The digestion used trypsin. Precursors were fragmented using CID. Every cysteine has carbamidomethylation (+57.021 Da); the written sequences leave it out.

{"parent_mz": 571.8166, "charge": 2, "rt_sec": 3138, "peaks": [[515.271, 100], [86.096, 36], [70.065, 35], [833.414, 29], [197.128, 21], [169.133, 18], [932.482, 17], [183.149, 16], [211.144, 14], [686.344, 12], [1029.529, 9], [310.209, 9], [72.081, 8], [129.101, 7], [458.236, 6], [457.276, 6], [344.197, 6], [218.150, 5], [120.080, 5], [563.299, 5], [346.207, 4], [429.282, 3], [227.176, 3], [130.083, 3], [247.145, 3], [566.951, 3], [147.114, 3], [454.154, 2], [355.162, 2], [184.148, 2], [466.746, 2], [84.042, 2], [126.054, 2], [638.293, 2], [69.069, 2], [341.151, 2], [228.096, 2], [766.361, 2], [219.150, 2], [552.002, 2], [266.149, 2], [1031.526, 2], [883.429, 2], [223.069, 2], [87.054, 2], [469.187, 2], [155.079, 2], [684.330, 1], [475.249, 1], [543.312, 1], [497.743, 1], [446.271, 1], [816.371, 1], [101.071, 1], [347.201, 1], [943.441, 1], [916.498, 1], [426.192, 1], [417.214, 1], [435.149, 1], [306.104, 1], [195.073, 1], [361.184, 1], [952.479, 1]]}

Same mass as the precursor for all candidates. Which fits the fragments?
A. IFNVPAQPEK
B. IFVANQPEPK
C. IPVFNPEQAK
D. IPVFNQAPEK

IPVFNPEQAK, listed as C.

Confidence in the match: 99%
Peak identities:
y1	147.114
y2	218.150
y3	346.207
y4	475.249
y6	686.344
y7	833.414
y7 2+	417.214
y8	932.482
y8 2+	466.746
y9	1029.529
y9 2+	515.271
b2	211.144
b3	310.209
b4	457.276
y1-H2O	129.101
y8-NH3 2+	458.236
a2	183.149
a4	429.282
p-NH3 2+	563.299
int. PV-CO	169.133
int. PV	197.128
int. VF-CO	219.150
int. VF	247.145
int. PVF	344.197
int. PEQ	355.162
int. VFN	361.184
int. PVFNPE	684.330
P immonium	70.065
V immonium	72.081
L/I immonium	86.096
N immonium	87.054
Q immonium	101.071
F immonium	120.080